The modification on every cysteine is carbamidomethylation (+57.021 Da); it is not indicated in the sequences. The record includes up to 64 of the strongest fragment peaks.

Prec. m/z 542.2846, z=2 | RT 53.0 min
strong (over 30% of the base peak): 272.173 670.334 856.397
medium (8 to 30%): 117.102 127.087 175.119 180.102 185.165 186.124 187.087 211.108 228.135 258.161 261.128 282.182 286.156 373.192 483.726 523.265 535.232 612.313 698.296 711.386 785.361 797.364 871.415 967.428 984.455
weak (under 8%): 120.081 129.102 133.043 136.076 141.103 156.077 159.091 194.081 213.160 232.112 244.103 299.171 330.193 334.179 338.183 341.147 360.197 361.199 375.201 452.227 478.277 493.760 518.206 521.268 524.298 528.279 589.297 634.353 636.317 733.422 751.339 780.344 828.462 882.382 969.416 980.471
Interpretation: VLCVPAGDPR (prob. 99%)
Molecular formula: C46H78N14O14S
Precursor mass error: +0.4 ppm
Explained intensity: 19%
Cleavages seen: 5 of 9
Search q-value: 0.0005
Taxon: Mycobacterium tuberculosis
Order not shown by the fragments: V1-L2, P5-D8
Peak assignments:
- 133.043: imm C(cam)
- 175.119: y1
- 185.165: a2
- 213.160: b2
- 272.173: y2
- 373.192: b3
- 612.313: y6
- 711.386: y7
- 871.415: y8
Probably co-isolated: VQADFANYR, charge 2, m/z 542.27; its peaks: b2 228.135, b3 299.171, y2 338.183, y3 452.227, y4 523.265, y5 670.334, y6 785.361, y7 856.397, y8 984.455

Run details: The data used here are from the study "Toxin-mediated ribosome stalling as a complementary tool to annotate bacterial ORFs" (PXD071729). Material from Mycobacterium tuberculosis H37Rv was analysed. The enzyme used for digestion was trypsin. Source instrument: Orbitrap Eclipse.